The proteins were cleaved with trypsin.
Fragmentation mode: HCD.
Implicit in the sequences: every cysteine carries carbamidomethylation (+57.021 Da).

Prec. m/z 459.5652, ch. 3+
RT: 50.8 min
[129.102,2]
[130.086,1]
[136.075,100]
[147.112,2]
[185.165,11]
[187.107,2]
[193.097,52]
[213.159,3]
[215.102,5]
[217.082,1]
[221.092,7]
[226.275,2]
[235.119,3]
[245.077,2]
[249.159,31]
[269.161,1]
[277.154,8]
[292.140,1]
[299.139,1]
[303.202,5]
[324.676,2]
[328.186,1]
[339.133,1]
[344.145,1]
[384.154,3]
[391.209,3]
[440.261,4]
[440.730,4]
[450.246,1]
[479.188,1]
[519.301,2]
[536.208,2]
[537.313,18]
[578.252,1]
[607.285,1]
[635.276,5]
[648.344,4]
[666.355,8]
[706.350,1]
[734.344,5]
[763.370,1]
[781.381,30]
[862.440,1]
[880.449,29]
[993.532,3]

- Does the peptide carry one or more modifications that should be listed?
  No modification to report.

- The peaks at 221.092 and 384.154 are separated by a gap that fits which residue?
  The residue matching the gap of 163.062 is tyrosine (Y), residue mass 163.063.

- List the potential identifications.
  GYYIVDEPHGVK (99%)

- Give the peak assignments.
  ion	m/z
y1-H2O	129.102
y1-NH3	130.086
immonium Y	136.075
y1	147.112
internal IV-CO	185.165
internal VD-CO	187.107
a2	193.097
internal IV	213.159
internal VD	215.102
internal DE-CO	217.082
b2	221.092
internal PH	235.119
internal DE	245.077
internal YI-CO	249.159
y5++	269.161
internal YI	277.154
internal PHG	292.140
y3	303.202
y6-H2O++	324.676
internal IVD	328.186
internal VDE	344.145
b3	384.154
internal PHGV	391.209
y4	440.261
y8++	440.730
internal DEPH	479.188
y5	537.313
y6-H2O	648.344
y6	666.355
y7-H2O	763.370
y7	781.381
y8-H2O	862.440
y8	880.449
y9	993.532

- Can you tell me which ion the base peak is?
  The identity of the m/z 136.075 peak is immonium Y: the immonium ion of tyrosine.